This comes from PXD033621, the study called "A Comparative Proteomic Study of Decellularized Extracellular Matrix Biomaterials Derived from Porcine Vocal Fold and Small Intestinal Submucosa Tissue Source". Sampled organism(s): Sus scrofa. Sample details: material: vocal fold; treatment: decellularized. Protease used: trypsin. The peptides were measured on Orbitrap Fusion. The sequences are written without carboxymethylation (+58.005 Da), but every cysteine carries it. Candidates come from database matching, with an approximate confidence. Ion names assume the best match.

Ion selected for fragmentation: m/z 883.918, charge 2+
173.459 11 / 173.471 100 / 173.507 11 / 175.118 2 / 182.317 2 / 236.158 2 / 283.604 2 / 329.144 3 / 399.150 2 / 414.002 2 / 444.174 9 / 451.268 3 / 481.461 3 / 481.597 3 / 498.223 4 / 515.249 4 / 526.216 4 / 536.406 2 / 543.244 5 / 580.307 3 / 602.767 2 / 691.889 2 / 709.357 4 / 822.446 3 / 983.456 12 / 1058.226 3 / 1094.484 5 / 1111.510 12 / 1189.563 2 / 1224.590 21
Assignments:
y1 175.118
y3 451.268
y4 580.307
y5 709.357
y6 822.446
y7 983.456
y8 1111.510
y9 1224.590
b4 444.174
b5 543.244
y8-17 1094.484
b5-17 526.216
a5 515.249
Potential peptides:
- VDDNVLQCLEEYLR (0.99)
Mods: only the fixed ones; Calculated monoisotopic mass: 1765.8193 Da; Explained intensity: 36%; Bonds covered: 9 of 13; Residues the ladder does not order: V1-N4, Y12-L13